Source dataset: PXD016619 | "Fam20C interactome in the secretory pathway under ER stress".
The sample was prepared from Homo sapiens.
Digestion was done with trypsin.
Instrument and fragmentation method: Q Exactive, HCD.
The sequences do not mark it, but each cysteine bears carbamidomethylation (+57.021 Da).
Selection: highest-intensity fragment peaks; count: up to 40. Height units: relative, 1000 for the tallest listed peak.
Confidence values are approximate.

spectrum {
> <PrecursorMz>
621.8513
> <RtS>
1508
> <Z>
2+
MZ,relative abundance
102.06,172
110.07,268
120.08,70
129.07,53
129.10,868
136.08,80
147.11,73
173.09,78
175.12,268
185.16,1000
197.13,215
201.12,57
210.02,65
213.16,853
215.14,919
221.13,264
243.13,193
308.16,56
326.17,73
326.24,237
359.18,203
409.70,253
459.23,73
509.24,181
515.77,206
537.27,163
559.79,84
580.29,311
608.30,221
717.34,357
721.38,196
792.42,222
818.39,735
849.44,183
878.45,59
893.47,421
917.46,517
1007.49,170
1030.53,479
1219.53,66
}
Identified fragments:
- y1 +R, 175.12
- y4 +YGN, 509.24
- y5 +A, 580.29
- y6 +H, 717.34
- y6++, 359.18
- y7 +T, 818.39
- y7++, 409.70
- y8 +V, 917.46
- y8++, 459.23
- y9 +I, 1030.53
- y9++, 515.77
- b2 +VI, 213.16
- b3 +I, 326.24
- a2, 185.16
- internal-VT, 201.12
- imm H, 110.07
- imm Y, 136.08
First choice: VIIVTHAYGNR
Match probability: 99%
PTMs: none; Elemental formula: C56H91N17O15; Theoretical neutral mass: 1241.6881 Da; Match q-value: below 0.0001; Order not shown by the fragments: V1-I2, Y8-N10